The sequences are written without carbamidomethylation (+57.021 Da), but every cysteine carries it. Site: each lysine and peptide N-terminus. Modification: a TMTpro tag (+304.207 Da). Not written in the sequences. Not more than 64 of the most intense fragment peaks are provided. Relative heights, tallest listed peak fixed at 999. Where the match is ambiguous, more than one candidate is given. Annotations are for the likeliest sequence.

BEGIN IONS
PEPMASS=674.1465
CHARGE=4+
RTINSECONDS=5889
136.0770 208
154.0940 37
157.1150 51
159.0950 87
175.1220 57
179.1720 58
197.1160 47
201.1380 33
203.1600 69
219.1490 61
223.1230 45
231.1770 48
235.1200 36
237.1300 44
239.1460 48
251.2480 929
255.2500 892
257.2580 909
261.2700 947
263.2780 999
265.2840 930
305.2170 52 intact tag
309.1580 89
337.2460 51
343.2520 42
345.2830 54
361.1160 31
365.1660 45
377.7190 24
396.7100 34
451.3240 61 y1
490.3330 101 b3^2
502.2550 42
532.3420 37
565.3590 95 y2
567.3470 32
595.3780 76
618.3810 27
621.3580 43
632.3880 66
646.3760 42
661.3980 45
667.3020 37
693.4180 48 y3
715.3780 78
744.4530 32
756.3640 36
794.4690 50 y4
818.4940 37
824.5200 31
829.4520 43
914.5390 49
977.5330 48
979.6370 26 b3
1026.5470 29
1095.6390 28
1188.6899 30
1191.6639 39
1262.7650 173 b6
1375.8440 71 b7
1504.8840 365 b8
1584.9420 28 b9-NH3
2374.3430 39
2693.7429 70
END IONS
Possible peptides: {"EKLPGELEPVQATQNK": "90%"}
Modifications: only the fixed ones
Precursor error: -0.5 ppm
Cleavages seen: 8 of 15
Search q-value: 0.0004
Order not shown by the fragments: E1-L3, P4-E6, P9-A12

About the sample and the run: The biological material was derived from Cricetulus griseus. Sample details: run type: fraction series; strain: CHO-K1 GS; material: cells; extract: tryptic peptides, high pH reversed-phase fraction; fraction: fraction 3. The protease used was trypsin. Note that the instrument was timsTOF Pro.